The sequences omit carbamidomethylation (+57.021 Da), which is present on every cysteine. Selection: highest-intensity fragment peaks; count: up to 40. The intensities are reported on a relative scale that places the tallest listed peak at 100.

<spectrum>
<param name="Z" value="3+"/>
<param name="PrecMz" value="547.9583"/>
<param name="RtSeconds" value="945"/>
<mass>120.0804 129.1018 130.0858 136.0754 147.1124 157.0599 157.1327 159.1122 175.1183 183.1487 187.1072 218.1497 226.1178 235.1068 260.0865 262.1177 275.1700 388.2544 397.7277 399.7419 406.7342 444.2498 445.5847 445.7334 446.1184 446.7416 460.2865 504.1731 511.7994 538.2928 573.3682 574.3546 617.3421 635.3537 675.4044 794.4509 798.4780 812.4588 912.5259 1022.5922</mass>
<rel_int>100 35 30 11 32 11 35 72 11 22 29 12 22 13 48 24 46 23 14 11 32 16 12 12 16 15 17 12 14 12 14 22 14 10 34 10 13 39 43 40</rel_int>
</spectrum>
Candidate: VSGDFNPIHTSVIGAK (99%)
Modified residues: none
Error: +0.5 ppm
Cleavages seen: 9 of 15
Measured neutral mass: 1640.853 Da
Assignments:
120.08 Imm-F
129.10 y1-H2O
130.09 y1-NH3
147.11 y1
159.11 a2
187.11 b2
218.15 y2
226.12 b3-H2O
260.09 internal SGD
262.12 internal FN
275.17 y3
388.25 y4
397.73 y8-H2O 2+
406.73 y8 2+
511.80 y10 2+
574.35 y6
635.35 internal PIHTSV
675.40 y7
794.45 y8-H2O
812.46 y8
1022.59 y10

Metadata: The proteins were cleaved with trypsin. The mass spectrometer used was Q Exactive, with HCD as the fragmentation method.